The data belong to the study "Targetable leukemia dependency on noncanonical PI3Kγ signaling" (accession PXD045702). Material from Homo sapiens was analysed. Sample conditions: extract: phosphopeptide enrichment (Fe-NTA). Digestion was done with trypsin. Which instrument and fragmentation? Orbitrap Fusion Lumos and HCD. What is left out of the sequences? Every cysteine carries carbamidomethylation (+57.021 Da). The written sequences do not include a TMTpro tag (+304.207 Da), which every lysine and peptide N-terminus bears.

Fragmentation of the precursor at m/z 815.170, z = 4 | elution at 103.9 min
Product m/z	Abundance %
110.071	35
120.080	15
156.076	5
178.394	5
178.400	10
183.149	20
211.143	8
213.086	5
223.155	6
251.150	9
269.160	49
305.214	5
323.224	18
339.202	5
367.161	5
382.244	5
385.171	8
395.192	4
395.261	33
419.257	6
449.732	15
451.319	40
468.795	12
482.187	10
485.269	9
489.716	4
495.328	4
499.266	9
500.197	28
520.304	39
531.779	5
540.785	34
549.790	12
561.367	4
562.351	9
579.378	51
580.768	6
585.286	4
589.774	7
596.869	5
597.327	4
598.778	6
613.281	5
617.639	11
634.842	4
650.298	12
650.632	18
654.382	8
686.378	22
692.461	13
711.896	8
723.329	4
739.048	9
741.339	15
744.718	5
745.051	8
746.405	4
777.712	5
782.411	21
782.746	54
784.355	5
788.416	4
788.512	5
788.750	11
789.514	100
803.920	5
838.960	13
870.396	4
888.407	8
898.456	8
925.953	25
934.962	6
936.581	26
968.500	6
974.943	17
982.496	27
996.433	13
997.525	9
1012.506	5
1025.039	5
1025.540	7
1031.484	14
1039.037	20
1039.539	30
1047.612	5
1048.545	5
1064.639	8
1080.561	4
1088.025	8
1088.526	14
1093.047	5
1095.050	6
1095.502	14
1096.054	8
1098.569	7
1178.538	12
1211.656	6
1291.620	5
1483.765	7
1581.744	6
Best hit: NTPS[Phospho]PDVTLGTNPGTEDIQFPIQK 0.98
Calculated mass: 3256.6514 Da | Backbone bonds with an ion: 12 of 23 | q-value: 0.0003 | Protein match: SURP and G-patch domain-containing protein 2 (SUGP2, Q8IX01) | Protein positions: 274-297 | Precursor neutral mass: 3256.651 Da
Ion assignments: y1 at 451.319; y2 at 579.378; y3 at 692.461; y4 at 789.514; y4^2 at 395.261; y5 at 936.581; y5^2 at 468.795; y6 at 1064.639; y12^2 at 838.960; b1 at 419.257; b2 at 520.304; b4 at 784.355; b6 at 996.433; b7 at 1095.502; b12 at 1581.744; y2-H2O at 561.367; y2-NH3 at 562.351; y6-NH3 at 1047.612; b4-H3PO4 at 686.378; b6-H3PO4 at 898.456; b7-H3PO4 at 997.525; b8-H3PO4 at 1098.569; b8-H2O at 1178.538; b9-H3PO4 at 1211.656; b9-H2O at 1291.620; b12-H3PO4 at 1483.765; int(PIQ) at 339.202; int(PGTE) at 385.171; int(PGTED) at 500.197; int(PGTEDI) at 613.281; Imm-F at 120.080; whole tag at 305.214